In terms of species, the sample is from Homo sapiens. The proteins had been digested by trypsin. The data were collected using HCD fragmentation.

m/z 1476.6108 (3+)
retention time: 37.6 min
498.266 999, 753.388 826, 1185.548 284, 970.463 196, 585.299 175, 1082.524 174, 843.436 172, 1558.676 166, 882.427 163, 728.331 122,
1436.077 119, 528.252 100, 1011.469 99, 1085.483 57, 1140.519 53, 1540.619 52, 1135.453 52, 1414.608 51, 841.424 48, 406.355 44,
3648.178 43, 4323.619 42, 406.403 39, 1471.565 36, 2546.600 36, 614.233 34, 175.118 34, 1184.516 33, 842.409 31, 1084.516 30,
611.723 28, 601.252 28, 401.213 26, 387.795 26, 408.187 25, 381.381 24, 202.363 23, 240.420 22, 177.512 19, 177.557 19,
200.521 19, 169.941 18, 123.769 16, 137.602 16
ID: RQQDAEIEDNTNGSPASEDTPEEEEEEEEEEEPASPPER (90%)
Precursor error: +0.7 ppm; Matched intensity: 69%; Cleavages seen: 16 of 38; Source protein: Ephexin-1 (NGEF, Q8N5V2)
What each peak is: 175.12: y1, 401.21: y3, 498.27: y4, 585.30: y5, 753.39: y7, 882.43: y8, 1011.47: y9, 1140.52: y10, 1135.45: y19(2+), 528.25: b4, 728.33: b6, 841.42: b7, 970.46: b8, 1085.48: b9, 1414.61: b12, 1558.68: b14, 614.23: int(PEEEE)